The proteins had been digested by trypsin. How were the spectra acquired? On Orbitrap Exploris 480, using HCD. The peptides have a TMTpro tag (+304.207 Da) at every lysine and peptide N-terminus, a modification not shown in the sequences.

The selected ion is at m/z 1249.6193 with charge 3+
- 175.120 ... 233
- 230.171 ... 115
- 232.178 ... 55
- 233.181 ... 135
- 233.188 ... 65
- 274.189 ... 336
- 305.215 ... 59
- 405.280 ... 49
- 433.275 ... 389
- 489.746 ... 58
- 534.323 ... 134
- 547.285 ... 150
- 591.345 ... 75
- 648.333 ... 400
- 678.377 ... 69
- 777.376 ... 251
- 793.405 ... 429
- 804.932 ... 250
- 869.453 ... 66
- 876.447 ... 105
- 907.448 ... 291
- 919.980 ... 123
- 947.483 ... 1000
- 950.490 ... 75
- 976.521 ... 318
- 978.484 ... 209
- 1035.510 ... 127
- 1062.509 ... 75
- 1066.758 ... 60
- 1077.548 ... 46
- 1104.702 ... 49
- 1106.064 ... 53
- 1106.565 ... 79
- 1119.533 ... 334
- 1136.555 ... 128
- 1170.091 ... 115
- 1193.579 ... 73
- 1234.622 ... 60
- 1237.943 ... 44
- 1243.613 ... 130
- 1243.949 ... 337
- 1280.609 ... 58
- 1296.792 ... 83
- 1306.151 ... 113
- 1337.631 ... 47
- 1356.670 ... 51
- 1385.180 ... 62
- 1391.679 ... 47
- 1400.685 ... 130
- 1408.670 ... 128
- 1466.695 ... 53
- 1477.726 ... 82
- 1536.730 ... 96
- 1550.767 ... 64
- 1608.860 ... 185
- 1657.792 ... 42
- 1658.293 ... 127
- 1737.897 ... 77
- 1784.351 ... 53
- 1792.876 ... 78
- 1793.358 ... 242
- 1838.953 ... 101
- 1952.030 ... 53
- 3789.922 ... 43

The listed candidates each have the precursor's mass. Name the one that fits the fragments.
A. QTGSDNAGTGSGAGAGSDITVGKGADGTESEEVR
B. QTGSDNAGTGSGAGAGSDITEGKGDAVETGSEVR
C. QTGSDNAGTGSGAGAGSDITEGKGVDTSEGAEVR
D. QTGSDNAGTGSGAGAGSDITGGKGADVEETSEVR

B; QTGSDNAGTGSGAGAGSDITEGKGDAVETGSEVR. b and y ions with a match: 30 for A, 40 for B, 34 for C and 30 for D.

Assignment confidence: 99%
Annotated peaks:
175.120,y1
274.189,y2
305.215,cleaved tag
405.280,a1
433.275,b1
534.323,b2
547.285,y5
591.345,b3
648.333,y6
678.377,b4
777.376,y7
793.405,b5
804.932,y13^2
869.453,y14^2
876.447,y8
907.448,b6
919.980,y15^2
947.483,y9
950.490,a7
976.521,y16^2
978.484,b7
1035.510,b8
1062.509,y10
1077.548,y18^2
1106.064,y19^2
1106.565,y19^2 isotope
1119.533,y11
1136.555,b9
1170.091,y21^2
1193.579,b10
1243.613,precursor-18^3
1243.949,precursor-17^3
1280.609,b11
1306.151,y25^2
1337.631,b12
1356.670,y26^2
1385.180,y27^2
1391.679,b25-18^2
1400.685,b25^2
1408.670,b13
1477.726,y29^2
1536.730,b15
1608.860,y13
1657.792,y33^2
1658.293,y33^2 isotope
1737.897,y14
1838.953,y15
1952.030,y16